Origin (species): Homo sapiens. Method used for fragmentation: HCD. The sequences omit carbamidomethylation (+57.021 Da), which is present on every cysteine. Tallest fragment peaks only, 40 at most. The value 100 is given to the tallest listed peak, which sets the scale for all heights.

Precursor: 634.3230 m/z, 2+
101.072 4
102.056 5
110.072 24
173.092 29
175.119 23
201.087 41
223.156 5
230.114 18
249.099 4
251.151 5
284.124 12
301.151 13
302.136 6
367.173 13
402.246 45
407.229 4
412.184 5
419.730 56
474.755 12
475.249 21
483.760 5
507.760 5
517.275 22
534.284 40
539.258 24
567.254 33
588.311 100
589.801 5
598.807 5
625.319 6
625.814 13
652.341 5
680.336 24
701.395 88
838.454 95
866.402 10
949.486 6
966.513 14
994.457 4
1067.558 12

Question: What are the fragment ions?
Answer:
* 175.119 = y1
* 402.246 = y3
* 517.275 = y4
* 588.311 = y5
* 701.395 = y6
* 838.454 = y7
* 419.730 = y7^2
* 966.513 = y8
* 483.760 = y8^2
* 1067.558 = y9
* 534.284 = y9^2
* 598.807 = y10^2
* 201.087 = b2
* 302.136 = b3
* 567.254 = b5
* 680.336 = b6
* 866.402 = b8
* 994.457 = b9
* 949.486 = y8-NH3
* 474.755 = y8-H2O^2
* 475.249 = y8-NH3^2
* 589.801 = y10-H2O^2
* 412.184 = b4-H2O
* 173.092 = a2
* 539.258 = a5
* 652.341 = a6
* 625.319 = prec-H2O^2
* 625.814 = prec-NH3^2
* 223.156 = int HI-CO
* 230.114 = int TQ
* 251.151 = int HI
* 367.173 = int TQH
* 101.072 = Q immonium
* 102.056 = E immonium
* 110.072 = H immonium

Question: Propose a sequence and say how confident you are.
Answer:
1. AETQHIADQVR (secure, 99%)

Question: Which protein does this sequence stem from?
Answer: Cystatin-B (CSTB, P04080), residues 14 to 24.